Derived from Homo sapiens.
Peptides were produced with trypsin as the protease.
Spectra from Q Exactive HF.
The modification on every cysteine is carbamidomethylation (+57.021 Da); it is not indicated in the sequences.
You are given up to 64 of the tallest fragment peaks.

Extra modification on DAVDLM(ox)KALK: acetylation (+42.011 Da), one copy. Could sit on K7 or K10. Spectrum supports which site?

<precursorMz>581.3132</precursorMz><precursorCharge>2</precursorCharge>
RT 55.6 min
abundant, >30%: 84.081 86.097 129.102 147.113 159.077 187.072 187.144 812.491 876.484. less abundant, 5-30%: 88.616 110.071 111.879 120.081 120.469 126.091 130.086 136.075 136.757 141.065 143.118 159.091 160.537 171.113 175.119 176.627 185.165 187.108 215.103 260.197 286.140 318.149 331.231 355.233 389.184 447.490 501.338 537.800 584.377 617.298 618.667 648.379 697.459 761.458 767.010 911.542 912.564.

Site assignment: K7 (DAVDLM(ox)K(ac)ALK). On the basis of y(1) at 147.113, y(2) at 260.197 and y(3) at 331.231, the site that fits is K7, not K10.

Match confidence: very strong, 99%
Annotated peaks: 147.113: y(1), 260.197: y(2), 331.231: y(3), 501.338: y(4), 648.379: y(5), 761.458: y(6), 876.484: y(7), 187.072: b(2), 286.140: b(3), 129.102: y(1)-H2O, 130.086: y(1)-NH3, 584.377: y(5)-CH4SO, 697.459: y(6)-CH4SO, 812.491: y(7)-CH4SO, 159.077: a(2), 171.113: AV internal, 187.108: VD-CO internal, 215.103: VD internal, 318.149: M(ox)K(ac) internal, 355.233: K(ac)AL internal, 389.184: M(ox)K(ac)A internal, 84.081: Imm-K-NH3, 86.097: Imm-L/I, 126.091: Imm-K(ac)-NH3, 143.118: Imm-K(ac)